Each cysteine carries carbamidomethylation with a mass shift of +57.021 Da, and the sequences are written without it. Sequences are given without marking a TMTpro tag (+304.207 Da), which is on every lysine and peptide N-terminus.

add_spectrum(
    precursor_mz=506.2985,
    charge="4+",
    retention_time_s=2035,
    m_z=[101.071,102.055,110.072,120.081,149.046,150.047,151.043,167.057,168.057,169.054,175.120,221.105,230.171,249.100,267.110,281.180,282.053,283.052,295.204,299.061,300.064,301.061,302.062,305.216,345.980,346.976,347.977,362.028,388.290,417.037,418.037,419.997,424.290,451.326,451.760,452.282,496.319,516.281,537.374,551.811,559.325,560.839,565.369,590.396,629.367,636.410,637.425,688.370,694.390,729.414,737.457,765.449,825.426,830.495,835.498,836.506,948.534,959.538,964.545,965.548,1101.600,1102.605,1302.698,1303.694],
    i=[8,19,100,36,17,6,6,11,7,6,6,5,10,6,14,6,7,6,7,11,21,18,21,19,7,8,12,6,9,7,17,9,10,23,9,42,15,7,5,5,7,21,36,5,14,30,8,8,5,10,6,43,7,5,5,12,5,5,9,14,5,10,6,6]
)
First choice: FLAEHEAEALRK (almost certain, 99%)
Modified residues: only the fixed ones
Theoretical neutral mass: 2021.1555 Da
Precursor mass error: +4.6 ppm
Matched intensity: 59%
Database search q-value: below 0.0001
Source protein: Nesprin-1 (Syne1, Q6ZWR6)
Species: Mus musculus
Order not fixed by the main ion series: E8-A9, L10-R11
Labelled peaks:
| m/z | ion |
|---|---|
| 451.326 | y_1+ |
| 496.319 | y_6++ |
| 560.839 | y_7++ |
| 629.367 | y_8++ |
| 729.414 | y_10++ |
| 452.282 | b_1+ |
| 565.369 | b_2+ |
| 636.410 | b_3+ |
| 765.449 | b_4+ |
| 451.760 | b_5++ |
| 516.281 | b_6++ |
| 1102.605 | b_7+ |
| 551.811 | b_7++ |
| 1302.698 | b_9+ |
| 590.396 | y_2-NH3+ |
| 424.290 | a_1+ |
| 537.374 | a_2+ |
| 737.457 | a_4+ |
| 249.100 | int EH-H2O |
| 267.110 | int EH |
| 102.055 | immonium E |
| 110.072 | immonium H |
| 120.081 | immonium F |
| 305.216 | tag ion |
| 1303.694 | b_9+ 13C |

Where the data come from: Sample: Mus musculus. Experimental condition: material: medial prefrontal cortex. The protein sample was treated with trypsin for digestion. The mass spectrometer was Orbitrap Fusion Lumos.